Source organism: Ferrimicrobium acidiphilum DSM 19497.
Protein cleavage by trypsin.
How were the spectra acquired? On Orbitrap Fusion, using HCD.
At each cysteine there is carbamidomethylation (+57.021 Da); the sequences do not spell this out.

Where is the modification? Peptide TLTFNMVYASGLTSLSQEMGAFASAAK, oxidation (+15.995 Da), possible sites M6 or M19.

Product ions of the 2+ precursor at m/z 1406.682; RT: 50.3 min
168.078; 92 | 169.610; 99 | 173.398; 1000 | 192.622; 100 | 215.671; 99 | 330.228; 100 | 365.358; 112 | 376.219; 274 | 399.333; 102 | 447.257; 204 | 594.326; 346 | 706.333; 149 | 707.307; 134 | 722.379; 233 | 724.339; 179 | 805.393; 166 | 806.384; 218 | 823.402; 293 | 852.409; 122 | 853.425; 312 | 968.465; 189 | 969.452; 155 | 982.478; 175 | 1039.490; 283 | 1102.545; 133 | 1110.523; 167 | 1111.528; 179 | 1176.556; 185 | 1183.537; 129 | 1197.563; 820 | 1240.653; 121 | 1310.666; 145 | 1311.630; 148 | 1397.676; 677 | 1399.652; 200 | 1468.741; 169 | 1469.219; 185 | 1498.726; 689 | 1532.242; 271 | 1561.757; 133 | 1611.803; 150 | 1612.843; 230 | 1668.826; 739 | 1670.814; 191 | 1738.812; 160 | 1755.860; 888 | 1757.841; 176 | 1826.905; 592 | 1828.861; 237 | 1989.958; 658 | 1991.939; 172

The ions y12 at 1197.563, y15 at 1498.726 and y18 at 1755.860 fit M6 and not M19. The residue carrying it is M6: TLTFNM[Oxidation]VYASGLTSLSQEMGAFASAAK.

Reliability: very strong, 99%
Fragment ions: y4 = 376.22, y5 = 447.26, y6 = 594.33, b6-18 = 706.33, b6-17 = 707.31, y8 = 722.38, b6 = 724.34, b7-18 = 805.39, b7-17 = 806.38, b7 = 823.40, y9 = 853.43, b8-18 = 968.47, b8-17 = 969.45, y10 = 982.48, b9-18 = 1039.49, y11 = 1110.52, y11 isotope = 1111.53, b11-18 = 1183.54, y12 = 1197.56, y14 = 1397.68, y15 = 1498.73, y16 = 1611.80, y17 = 1668.83, y18-17 = 1738.81, y18 = 1755.86, y19 = 1826.91, y20 = 1989.96